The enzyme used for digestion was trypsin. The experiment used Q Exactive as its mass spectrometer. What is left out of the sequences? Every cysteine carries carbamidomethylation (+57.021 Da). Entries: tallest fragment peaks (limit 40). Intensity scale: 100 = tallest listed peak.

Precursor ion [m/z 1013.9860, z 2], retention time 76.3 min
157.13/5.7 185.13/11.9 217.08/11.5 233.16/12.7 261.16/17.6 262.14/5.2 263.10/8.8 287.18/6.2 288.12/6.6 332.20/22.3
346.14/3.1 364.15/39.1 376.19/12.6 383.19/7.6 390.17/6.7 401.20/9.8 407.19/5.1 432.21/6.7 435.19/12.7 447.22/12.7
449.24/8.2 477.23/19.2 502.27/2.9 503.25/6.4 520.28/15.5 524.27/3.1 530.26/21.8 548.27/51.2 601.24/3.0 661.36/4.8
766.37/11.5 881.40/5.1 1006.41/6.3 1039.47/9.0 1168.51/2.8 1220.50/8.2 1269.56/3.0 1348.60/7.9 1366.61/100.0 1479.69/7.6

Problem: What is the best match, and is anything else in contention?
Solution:
* TDFLAIPTEGTDQNYVDK [very high, 99%]

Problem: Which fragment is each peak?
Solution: 1366.61 y12, 548.27 b5, 364.15 b3, 332.20 int FLA, 530.26 b5-H2O, 477.23 b4, 261.16 int FL, 520.28 a5, 233.16 int FL-CO, 447.22 int DFLA, 376.19 int DFL, 185.13 int LA, 766.37 y6, 217.08 b2, 1039.47 y9, 263.10 int DF, 449.24 a4, 1348.60 y12-H2O, 1479.69 y13, 288.12 int TEG, 157.13 int LA-CO, 262.14 y2, 881.40 y7, 661.36 b6, 524.27 y4, 346.14 b3-H2O, 1269.56 y11, 601.24 int PTEGTD, 1168.51 y10

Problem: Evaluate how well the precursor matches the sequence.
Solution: From the calculated m/z, 1013.9838, an error of +2.1 ppm follows.

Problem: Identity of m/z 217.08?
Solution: Peak m/z 217.08 -> b2: the first 2 residues (TD), charge 1+.

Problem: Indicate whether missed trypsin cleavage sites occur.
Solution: Zero missed sites.